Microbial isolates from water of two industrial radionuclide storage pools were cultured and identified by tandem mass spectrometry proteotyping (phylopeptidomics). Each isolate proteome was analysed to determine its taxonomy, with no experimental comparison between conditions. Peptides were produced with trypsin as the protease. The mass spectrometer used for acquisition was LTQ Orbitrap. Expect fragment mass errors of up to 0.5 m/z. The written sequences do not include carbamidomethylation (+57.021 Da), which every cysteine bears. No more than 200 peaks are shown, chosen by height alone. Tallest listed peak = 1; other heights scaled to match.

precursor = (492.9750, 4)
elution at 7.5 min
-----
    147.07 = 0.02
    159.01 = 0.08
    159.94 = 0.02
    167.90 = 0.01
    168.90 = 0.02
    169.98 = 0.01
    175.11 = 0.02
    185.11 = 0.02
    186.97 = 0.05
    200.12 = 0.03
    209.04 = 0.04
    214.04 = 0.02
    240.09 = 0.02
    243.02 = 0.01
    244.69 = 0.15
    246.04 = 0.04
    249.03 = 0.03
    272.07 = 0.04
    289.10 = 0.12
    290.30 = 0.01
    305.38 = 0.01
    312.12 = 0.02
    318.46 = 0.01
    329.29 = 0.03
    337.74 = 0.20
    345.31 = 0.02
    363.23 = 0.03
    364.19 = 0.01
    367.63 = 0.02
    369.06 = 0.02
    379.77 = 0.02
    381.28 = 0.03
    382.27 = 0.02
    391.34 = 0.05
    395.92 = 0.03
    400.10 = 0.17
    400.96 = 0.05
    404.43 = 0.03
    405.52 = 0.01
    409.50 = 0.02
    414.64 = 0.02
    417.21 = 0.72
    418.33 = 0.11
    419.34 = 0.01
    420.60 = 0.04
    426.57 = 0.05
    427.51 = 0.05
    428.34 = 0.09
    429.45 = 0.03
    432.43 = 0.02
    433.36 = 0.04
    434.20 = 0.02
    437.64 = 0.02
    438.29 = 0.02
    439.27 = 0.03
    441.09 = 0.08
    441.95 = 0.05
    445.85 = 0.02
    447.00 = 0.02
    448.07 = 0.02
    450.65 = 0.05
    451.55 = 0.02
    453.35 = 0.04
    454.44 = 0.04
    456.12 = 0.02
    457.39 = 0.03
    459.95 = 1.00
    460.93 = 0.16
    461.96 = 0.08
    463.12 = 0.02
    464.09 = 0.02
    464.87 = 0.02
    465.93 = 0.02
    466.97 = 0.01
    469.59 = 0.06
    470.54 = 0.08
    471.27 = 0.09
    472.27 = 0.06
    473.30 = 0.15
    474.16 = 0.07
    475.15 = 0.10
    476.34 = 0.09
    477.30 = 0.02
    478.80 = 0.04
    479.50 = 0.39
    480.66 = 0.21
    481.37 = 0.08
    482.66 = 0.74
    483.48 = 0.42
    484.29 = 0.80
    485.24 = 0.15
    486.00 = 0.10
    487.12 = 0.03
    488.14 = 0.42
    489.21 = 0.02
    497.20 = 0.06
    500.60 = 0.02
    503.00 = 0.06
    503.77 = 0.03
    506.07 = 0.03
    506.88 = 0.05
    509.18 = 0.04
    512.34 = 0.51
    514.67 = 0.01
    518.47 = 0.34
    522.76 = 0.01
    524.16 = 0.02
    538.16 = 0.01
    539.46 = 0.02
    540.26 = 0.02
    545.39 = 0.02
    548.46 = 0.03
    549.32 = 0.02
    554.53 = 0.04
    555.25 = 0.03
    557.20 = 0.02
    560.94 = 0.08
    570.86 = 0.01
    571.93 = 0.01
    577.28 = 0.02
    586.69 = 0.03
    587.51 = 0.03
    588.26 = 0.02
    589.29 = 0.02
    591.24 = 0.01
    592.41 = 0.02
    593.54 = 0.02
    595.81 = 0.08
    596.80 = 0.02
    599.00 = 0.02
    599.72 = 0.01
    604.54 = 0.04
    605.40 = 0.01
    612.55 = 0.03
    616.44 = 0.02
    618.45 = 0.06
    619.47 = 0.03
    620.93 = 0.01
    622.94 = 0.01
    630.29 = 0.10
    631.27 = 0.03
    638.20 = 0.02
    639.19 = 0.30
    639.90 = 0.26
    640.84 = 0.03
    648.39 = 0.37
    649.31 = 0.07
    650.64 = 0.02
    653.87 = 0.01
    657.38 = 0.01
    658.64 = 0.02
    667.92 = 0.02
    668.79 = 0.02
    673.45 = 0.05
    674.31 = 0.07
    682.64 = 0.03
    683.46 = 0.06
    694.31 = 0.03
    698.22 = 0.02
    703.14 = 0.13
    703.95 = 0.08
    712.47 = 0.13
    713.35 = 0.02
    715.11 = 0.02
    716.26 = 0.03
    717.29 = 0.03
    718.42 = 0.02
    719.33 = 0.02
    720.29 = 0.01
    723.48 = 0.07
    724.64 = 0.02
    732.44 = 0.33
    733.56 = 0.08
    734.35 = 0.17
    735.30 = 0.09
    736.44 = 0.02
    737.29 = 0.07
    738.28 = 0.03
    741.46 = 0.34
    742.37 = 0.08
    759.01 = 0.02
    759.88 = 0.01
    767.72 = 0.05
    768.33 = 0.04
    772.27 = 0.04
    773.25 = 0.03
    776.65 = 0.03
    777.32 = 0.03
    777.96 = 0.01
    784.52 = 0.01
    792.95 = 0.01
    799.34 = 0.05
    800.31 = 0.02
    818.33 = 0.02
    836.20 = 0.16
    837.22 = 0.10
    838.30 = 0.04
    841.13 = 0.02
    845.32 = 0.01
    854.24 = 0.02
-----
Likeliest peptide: EKPQATGHDEDSWAQNR
Estimated confidence: 0.99
Could also be: none close
PTMs: none | Molecular formula: C81H121N27O31 | Bonds covered: 7 of 16 | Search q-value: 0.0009 | Protein: Peptidoglycan-associated lipoprotein (pal, A0A2N4TX27) | Position in protein: 151-167
Interpreted peaks:
289.10: y2
417.21: y3
488.14: y4
244.69: y4++
674.31: y5
337.74: y5++
560.94: y9++
712.47: b7
482.66: b9++
648.39: b12++
741.46: b13++
518.47: b14+++
471.27: y4-NH3
595.81: b11-H2O++
732.44: b13-H2O++
418.33: y3 13C
489.21: y4 13C
713.35: b7 13C